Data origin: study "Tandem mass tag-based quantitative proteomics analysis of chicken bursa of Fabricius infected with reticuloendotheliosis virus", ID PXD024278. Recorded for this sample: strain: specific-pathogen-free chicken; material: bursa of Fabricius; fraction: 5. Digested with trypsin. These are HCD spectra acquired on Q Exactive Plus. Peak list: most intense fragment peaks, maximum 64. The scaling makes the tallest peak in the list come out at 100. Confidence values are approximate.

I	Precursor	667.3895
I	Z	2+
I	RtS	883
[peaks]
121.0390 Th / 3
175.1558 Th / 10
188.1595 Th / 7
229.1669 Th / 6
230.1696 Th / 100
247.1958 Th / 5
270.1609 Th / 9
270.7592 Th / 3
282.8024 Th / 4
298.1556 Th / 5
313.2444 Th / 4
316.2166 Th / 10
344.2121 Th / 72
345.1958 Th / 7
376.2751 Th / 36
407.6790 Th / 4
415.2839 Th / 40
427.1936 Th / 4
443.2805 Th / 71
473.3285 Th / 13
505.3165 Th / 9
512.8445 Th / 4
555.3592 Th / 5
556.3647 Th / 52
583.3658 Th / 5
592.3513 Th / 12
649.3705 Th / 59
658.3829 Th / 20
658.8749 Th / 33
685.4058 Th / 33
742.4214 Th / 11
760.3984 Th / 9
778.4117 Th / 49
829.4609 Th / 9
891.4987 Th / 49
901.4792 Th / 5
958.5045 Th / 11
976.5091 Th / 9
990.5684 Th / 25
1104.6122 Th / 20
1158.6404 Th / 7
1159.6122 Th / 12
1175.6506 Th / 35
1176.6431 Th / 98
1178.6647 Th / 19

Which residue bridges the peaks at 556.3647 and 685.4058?
The residue matching the gap of 129.0411 is glutamate (E), residue mass 129.0426.

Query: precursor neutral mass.
In daltons, 1332.764, from (m/z − 1.00728) × 2.

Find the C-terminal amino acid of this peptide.
K, that is, lysine.

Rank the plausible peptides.
(tmt)-NVIEGSEK(tmt) (99%)

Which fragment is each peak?
230.17 is intact tag; 316.22 is a1+; 344.21 is b1+; 376.28 is y1+; 415.28 is a2+; 443.28 is b2+; 505.32 is y2+; 556.36 is b3+; 592.35 is y3+; 649.37 is y4+; 658.38 is p-H2O++; 658.87 is p-NH3++; 685.41 is b4+; 742.42 is b5+; 760.40 is y5-H2O+; 778.41 is y5+; 829.46 is b6+; 891.50 is y6+; 958.50 is b7+; 990.57 is y7+

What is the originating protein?
Myosin IXB (MYO9B, A0A8V1AFP8), residues 1146 to 1153.

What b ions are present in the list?
b1, b2, b3, b4, b5, b6 and b7.

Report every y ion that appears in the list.
y1, y2, y3, y4, y5, y6 and y7.

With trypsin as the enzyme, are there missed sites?
It has none.